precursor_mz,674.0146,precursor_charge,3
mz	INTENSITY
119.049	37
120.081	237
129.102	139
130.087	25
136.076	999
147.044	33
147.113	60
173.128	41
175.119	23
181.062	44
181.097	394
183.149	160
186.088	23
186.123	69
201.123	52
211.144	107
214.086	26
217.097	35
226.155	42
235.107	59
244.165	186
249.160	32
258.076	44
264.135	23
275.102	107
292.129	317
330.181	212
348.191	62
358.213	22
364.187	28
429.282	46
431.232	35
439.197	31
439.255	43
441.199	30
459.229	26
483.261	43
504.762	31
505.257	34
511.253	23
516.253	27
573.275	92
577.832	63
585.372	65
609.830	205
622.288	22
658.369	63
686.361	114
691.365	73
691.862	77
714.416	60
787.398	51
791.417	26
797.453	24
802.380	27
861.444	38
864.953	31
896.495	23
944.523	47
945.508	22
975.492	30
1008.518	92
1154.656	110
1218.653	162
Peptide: YQFSLYPIFM[+15.9949]EGVGKPK, probability 99%
Theoretical neutral mass: 2019.0176 Da
Mass error: +2.2 ppm
Precursor neutral mass: 2019.022 Da
Residues the ladder does not order: Y1-Q2, S4-L5, P7-I8, G12-V13, G14-K15
Ion assignments: imm(Y) at 136.076 | b2 at 292.129 | imm(F) at 120.081 | int FSL-H2O at 330.181 | y11^2+ at 609.830 | y2 at 244.165 | y11 at 1218.653 | int PI-CO at 183.149 | y1-H2O at 129.102 | y11-CH4SO at 1154.656 | int PI at 211.144 | b2-NH3 at 275.102 | y9 at 1008.518 | y12^2+ isotope at 691.862 | y12^2+ at 691.365 | int GK at 186.123 | y6 at 585.372 | y11-CH4SO^2+ at 577.832 | int FSL at 348.191 | y7 at 714.416 | y1 at 147.113 | int FS at 235.107 | int SL at 201.123 | y9-CH4SO at 944.523 | y4 at 429.282 | y2-H2O at 226.155 | int SL-CO at 173.128 | y8 at 861.444 | int FS-H2O at 217.097 | y8^2+ at 431.232 | y9^2+ at 504.762 | y15^2+ at 864.953 | b3 at 439.197 | int SLY at 364.187 | b6 at 802.380 | y14^2+ at 791.417 | y1-NH3 at 130.087 | y8-CH4SO at 797.453 | a2 at 264.135 | int FSLY at 511.253 | b5-NH3 at 622.288 | int PIF at 358.213

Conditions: Sampled organism(s): Homo sapiens. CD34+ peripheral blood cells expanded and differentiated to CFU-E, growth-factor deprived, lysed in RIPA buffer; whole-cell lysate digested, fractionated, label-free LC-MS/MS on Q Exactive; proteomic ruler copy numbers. Sample conditions: strain: primary erythroid progenitor (CFU-E) cells; material: whole cell lysate; clinical group: healthy donor; treatment: unstimulated, growth factor deprived; method: label-free LC-MS/MS, Q Exactive. The proteins underwent trypsin digestion. Tandem mass spectra were obtained by HCD.